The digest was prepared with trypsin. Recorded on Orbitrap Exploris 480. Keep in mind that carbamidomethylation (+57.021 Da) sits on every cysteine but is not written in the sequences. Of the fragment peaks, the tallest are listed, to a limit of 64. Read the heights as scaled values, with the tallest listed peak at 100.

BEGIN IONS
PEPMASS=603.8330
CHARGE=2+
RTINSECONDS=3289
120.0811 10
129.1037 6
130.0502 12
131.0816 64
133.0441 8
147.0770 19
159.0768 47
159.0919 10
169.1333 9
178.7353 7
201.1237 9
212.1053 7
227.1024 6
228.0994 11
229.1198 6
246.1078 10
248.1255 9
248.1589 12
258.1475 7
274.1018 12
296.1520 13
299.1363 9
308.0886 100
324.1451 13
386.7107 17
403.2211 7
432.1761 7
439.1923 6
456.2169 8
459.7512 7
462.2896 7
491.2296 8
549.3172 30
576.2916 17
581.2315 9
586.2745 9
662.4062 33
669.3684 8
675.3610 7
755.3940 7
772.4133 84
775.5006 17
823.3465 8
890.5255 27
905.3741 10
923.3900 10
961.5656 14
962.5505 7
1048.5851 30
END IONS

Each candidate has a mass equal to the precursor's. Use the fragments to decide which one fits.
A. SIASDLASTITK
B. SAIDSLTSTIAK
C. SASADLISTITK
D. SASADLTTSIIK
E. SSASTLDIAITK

C

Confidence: secure, 99%
Interpreted peaks: 248.1589 is y2, 462.2896 is y4, 549.3172 is y5, 662.4062 is y6, 775.5006 is y7, 890.5255 is y8, 961.5656 is y9, 1048.5851 is y10, 159.0768 is b2, 246.1078 is b3, 432.1761 is b5, 228.0994 is b3-H2O, 299.1363 is b4-H2O, 131.0816 is a2, 274.1018 is int(SAD)